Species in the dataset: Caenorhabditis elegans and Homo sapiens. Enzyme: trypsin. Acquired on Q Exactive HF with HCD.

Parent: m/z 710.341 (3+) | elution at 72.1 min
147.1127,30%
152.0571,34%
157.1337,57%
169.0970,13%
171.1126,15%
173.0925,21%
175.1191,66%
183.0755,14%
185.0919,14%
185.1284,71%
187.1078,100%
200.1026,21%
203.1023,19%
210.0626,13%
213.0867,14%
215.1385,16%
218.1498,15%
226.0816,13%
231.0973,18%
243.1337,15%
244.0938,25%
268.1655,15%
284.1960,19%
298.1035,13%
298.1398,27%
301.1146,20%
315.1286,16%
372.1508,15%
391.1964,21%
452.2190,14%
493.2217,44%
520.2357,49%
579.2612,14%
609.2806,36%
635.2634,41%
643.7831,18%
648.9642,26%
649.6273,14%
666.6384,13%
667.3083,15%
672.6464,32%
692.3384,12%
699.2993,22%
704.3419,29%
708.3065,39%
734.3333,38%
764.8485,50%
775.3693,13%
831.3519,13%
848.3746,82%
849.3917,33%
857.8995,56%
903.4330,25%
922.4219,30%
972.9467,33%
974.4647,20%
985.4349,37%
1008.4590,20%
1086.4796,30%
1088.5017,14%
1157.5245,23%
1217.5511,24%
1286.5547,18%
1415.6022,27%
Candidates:
* IATEK(+58.01)LEEATHNVDESER - 75%
Neutral mass: 2128.001 Da
Marked peaks:
ion	m/z
y7	848.37
b2	185.13
y1	175.12
a2	157.13
y14(2+)	857.90
y13(2+)	764.85
y4	520.24
y8(2+)	493.22
y5	635.26
y12(2+)	708.31
y6	734.33
y8	985.43
y14-17(2+)	849.39
y16(2+)	972.95
y17(3+)	672.65
y9	1086.48
y15(2+)	922.42
prec-18(3+)	704.34
y12	1415.60
y16(3+)	648.96
y10	1157.52
y12-18(2+)	699.30
y3	391.20
internal AT	173.09
y17(2+)	1008.46
internal TE-28	203.10
internal TE	231.10
y11(2+)	643.78
y11	1286.55
internal LE-28	215.14
b3-18	268.17
internal LE	243.13
y10(2+)	579.26
internal TE-18	213.09
y7-17	831.35